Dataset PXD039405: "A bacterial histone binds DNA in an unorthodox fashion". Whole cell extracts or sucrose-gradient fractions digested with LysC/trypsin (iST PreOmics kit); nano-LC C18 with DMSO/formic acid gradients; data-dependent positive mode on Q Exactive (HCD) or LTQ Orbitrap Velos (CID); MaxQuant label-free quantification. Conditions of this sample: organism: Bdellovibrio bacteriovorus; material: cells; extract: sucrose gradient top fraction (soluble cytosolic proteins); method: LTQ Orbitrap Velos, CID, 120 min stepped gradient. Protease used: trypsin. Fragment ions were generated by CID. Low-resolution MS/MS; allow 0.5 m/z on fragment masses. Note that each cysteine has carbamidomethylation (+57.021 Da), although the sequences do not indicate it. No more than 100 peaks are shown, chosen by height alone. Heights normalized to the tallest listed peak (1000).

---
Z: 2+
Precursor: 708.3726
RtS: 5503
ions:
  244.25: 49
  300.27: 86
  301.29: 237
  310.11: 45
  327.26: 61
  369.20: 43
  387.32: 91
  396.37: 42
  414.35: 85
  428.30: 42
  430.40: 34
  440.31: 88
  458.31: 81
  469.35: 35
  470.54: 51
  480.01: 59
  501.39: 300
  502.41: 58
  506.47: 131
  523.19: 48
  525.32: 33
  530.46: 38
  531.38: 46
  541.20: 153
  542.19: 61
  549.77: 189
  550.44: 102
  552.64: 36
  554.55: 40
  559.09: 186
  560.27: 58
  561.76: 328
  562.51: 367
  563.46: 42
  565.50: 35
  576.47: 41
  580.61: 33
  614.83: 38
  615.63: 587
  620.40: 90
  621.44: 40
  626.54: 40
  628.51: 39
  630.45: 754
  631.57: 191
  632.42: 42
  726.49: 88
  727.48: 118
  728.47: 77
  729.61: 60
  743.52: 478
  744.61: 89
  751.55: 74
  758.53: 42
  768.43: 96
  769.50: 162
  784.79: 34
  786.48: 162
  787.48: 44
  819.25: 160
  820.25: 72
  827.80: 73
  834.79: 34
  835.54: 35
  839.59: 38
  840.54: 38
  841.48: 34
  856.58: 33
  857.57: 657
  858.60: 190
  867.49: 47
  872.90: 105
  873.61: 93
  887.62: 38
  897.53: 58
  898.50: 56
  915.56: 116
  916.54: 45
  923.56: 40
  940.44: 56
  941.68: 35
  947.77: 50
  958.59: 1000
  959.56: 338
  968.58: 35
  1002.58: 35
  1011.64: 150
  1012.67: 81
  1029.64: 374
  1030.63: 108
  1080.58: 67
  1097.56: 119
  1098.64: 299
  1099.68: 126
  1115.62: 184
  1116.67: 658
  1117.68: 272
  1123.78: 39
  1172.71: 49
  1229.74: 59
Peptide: GEISATNIESIGPK (near certain)
Mods: none | Theoretical neutral mass: 1414.7304 Da | Explained intensity: 70% | Cleavages seen: 11 of 13 | Residues the ladder does not order: G1-E2, P13-K14
Annotated peaks: y9 at 958.59, y6 at 630.45, y11 at 1116.67, y8 at 857.57, y12^2+ at 615.63, y7 at 743.52, y10 at 1029.64, y9 M+1 at 959.56, y5 at 501.39, b11-17 or y11-18 at 1098.64, y11 M+1 at 1117.68, y3 at 301.29, y6 M+1 at 631.57, y8 M+1 at 858.60, y11^2+ at 559.09, b11 at 1115.62, b8-17 at 769.50, b8 at 786.48, y10-18 at 1011.64, y10-18^2+ at 506.47, b11-18 at 1097.56, b9 at 915.56, y10 M+1 at 1030.63, b8-18 at 768.43, b4 at 387.32, y7 M+1 at 744.61, b5-18 at 440.31, y7-17 at 726.49, b3 at 300.27, y4 at 414.35, y10-18 M+1 at 1012.67, b5 at 458.31, y12 at 1229.74, b9-18 at 897.53, y5 M+1 at 502.41, b12 at 1172.71, y2 at 244.25, a6 at 531.38, b9 M+1 at 916.54, b8 M+1 at 787.48, b4-18 at 369.20, y4-18 at 396.37, y8-17 at 840.54, y8-18 at 839.59, b10 at 1002.58, a5 at 430.40